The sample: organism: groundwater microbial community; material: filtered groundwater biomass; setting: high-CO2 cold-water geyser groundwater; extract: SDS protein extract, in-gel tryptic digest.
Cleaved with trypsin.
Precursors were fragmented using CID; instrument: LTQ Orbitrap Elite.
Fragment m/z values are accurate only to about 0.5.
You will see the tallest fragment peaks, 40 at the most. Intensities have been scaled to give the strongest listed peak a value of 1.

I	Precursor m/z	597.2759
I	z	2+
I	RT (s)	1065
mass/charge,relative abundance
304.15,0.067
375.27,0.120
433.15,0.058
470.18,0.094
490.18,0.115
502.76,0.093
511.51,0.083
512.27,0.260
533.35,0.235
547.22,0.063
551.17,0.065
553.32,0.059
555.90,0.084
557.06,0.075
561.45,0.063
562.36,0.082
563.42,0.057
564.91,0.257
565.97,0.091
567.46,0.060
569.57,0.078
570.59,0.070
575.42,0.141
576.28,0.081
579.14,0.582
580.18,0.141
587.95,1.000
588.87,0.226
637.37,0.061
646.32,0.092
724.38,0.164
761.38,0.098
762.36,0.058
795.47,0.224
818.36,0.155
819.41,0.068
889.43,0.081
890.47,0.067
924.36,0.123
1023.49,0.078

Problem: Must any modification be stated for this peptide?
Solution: The answer is yes: oxidation on M7.

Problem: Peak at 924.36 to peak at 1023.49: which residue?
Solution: Delta = 99.13; match: valine (V) (residue mass 99.07).

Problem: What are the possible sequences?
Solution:
#1 AVVEASM(ox)GEER, probability 99%

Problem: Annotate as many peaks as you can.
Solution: 304.15 y2+ +ER, 433.15 y3+ +E, 490.18 y4+ +G, 637.37 y5+ +M(ox), 724.38 y6+ +S, 795.47 y7+ +A, 924.36 y8+ +E, 1023.49 y9+ +V, 512.27 y9++, 470.18 b5+, 761.38 b8+ +SM(ox)G, 587.95 p-H2O++, 762.36 b8+ isotope

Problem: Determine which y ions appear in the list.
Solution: y2, y3, y4, y5, y6, y7, y8 and y9.